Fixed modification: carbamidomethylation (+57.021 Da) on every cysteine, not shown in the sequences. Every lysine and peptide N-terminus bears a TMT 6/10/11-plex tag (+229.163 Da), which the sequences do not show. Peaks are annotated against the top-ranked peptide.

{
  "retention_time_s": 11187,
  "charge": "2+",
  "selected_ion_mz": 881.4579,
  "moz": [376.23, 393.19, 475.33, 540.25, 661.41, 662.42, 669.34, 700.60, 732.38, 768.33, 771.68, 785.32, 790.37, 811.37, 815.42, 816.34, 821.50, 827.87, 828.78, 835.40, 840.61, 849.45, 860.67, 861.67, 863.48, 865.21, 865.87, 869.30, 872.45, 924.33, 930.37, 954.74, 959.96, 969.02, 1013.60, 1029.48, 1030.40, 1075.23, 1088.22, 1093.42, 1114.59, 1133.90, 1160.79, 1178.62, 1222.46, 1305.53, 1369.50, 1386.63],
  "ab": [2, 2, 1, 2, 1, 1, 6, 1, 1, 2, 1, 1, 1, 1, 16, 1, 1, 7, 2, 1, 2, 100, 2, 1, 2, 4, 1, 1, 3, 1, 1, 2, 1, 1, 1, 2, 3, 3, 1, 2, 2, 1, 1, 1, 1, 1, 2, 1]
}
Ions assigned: {"b1": 393.19, "b3": 669.34, "b4": 768.33, "precursor-H2O^2": 872.45, "b6": 1030.40, "y9": 1093.42}
Possible sequences:
- YFEVDFPM[Oxidation]IVTR, 90%
Elemental formula: C80[13C]4H125N16[15N]O22S
Precursor mass error: +0.1 ppm
Explained intensity: 10%
Backbone bonds with an ion: 4 of 11
Protein match: Leucine carboxyl methyltransferase 1 (LCMT1, Q9UIC8)
Order not shown by the fragments: F2-E3, D5-F6, P7-R12

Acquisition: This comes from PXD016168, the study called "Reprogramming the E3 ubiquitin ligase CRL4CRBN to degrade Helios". The sample was taken from Homo sapiens. The protein sample was treated with trypsin for digestion. Instrument used: Orbitrap Fusion Lumos. Fragmentation used: CID. Fragment tolerance: 0.5 m/z.